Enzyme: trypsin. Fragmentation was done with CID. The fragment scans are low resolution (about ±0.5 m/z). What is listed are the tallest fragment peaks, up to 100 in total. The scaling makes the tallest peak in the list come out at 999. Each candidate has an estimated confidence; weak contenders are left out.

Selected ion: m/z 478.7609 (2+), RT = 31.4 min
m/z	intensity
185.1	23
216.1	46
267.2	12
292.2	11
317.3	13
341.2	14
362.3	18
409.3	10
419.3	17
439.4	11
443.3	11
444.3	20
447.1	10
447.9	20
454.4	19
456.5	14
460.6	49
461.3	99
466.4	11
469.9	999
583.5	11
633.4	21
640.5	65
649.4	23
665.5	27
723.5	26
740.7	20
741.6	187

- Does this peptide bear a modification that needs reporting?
  Yes, namely a heavy SILAC label on K9.

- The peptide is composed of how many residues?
  9 residues.

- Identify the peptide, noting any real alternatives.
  {"TNTGELSVK[Label:13C(6)15N(2)]": 0.99}

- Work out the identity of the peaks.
  m/z 216.1: b2
m/z 469.9: p-H2O^2+
m/z 640.5: y6
m/z 723.5: y7-H2O
m/z 741.6: y7